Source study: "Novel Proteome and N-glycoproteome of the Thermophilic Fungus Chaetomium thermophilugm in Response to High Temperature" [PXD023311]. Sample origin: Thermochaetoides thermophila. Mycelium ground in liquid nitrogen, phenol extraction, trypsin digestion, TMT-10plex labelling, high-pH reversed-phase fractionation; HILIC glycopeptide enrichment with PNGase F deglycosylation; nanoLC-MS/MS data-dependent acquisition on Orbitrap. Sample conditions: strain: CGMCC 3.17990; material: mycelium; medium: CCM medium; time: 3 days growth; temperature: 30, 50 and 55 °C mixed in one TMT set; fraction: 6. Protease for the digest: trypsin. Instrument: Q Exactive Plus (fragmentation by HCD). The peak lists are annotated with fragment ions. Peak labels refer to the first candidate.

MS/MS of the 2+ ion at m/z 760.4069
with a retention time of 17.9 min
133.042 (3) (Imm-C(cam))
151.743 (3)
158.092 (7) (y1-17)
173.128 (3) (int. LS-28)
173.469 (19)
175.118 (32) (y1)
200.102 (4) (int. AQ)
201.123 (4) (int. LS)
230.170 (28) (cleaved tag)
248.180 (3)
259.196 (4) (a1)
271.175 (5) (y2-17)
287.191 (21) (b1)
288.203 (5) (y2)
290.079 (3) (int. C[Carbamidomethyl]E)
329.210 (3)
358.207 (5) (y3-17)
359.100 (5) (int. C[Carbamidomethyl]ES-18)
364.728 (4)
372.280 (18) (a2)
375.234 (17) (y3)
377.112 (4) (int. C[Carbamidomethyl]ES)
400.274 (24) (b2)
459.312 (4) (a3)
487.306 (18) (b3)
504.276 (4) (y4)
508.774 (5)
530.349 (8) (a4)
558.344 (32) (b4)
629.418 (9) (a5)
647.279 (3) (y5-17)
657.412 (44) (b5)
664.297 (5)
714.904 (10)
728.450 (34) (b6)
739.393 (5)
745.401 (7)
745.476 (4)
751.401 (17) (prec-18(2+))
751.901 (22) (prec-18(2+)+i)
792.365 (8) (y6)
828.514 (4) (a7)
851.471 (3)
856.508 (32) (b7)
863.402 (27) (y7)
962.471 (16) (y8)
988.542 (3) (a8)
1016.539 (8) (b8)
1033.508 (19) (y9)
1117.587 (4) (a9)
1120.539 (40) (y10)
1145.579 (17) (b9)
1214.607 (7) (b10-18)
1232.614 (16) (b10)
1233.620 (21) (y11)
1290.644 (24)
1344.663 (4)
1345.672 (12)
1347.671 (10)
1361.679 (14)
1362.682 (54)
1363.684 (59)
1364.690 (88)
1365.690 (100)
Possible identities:
#1 [TMT6plex]-GLSAVAQC[Carbamidomethyl]ESLR (99%)
Modifications: a TMT 6/10/11-plex tag on the N-terminus and carbamidomethylation on C8
Precursor mass error: -2.3 ppm
Cleavages seen: 11 of 11
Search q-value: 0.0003
Protein: 40S ribosomal protein S3 (CTHT_0026360, G0S6I7)
Taxon: Chaetomium thermophilum
Precursor neutral mass: 1518.799 Da
Order not shown by the fragments: none